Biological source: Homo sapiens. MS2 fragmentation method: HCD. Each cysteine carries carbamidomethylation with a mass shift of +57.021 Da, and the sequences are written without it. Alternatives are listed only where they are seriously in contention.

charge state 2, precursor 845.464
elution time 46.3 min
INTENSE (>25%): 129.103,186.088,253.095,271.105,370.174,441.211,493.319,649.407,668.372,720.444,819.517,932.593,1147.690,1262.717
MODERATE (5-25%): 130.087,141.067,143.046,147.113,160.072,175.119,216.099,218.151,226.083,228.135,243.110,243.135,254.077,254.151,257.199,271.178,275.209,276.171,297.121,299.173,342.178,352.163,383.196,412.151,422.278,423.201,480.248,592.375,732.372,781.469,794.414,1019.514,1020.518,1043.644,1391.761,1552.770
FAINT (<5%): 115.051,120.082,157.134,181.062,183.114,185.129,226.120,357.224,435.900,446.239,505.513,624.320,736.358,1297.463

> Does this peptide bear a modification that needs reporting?
Nope.

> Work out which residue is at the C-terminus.
The residue is lysine (K).

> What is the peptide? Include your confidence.
* GGALEDSQLVAGVAFKK (0.99)

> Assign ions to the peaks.
115.051: b2+
120.082: immonium F
129.103: y1-H2O+
130.087: y1-NH3+
147.113: y1+
186.088: b3+
228.135: int. VAG
257.199: y2-H2O+
271.178: a4+
275.209: y2+
299.173: b4+
422.278: y3+
493.319: y4+
649.407: y6+
720.444: y7+
819.517: y8+
932.593: y9+
1147.690: y11+
1262.717: y12+
1391.761: y13+

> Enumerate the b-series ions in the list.
b2, b3 and b4.

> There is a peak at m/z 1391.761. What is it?
Assignment for m/z 1391.761: y13+, i.e. the last 13 residues (EDSQLVAGVAFKK), charge 1+.

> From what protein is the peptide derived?
T-complex protein 1 subunit eta (CCT7, Q99832), residues 202 to 218.

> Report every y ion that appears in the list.
y1, y2, y3, y4, y6, y7, y8, y9, y11, y12 and y13.